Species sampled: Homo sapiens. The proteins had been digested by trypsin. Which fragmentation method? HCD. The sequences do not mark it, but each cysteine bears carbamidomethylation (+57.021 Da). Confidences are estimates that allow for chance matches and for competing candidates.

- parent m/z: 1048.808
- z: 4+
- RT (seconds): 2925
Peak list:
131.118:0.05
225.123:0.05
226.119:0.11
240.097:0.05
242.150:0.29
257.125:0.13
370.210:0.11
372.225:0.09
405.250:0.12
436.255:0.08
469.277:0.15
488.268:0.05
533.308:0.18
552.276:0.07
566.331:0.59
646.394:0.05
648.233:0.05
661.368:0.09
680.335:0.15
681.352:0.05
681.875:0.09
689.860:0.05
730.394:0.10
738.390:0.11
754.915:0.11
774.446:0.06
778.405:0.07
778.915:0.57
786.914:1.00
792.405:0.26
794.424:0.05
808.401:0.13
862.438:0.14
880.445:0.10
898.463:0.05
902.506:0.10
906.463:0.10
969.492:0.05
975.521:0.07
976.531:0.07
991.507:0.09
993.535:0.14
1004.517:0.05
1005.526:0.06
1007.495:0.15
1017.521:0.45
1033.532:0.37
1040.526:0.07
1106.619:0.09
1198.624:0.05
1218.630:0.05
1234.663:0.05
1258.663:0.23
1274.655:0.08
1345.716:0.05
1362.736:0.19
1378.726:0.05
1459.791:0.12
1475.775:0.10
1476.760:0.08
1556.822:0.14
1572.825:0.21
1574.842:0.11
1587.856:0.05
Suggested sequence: LQPPPLQQMPQPPTQQQVTILQQPPPLQAM[+15.9949]QQPPPQK (prob. 90%)
Calculated mass: 4191.1973 Da; Protein: TOX high mobility group box family member 4 (TOX4, O94842); Organism: Homo sapiens; Observed mass: 4191.203 Da; Order not shown by the fragments: L1-Q2, M9-Q11, P12-Q23, P26-Q28, M30-Q32, P35-K37
What each peak is: y14++ (786.914), y5+ (566.331), b2+ (242.150), b11+ (1258.663), y14+ (1572.825), b5+ (533.308), y4+ (469.277), int. PPTQQQ (680.335), int. QQ (257.125), int. PPPL (405.250), int. QP (226.119), y14-CH4SO++ (754.915), int. LQQ (370.210), y13++ (738.390), b8+ (902.506), y16-NH3++ (906.463), y13+ (1475.775), int. PPPLQQ (661.368), y3+ (372.225), b4+ (436.255), int. PPTQQ (552.276), y9+ (1040.526), y14-NH3++ (778.405), b7+ (774.446), b2-NH3+ (225.123), y12+ (1378.726), y12-NH3++ (681.352), b6+ (646.394), y12++ (689.860), y8+ (969.492)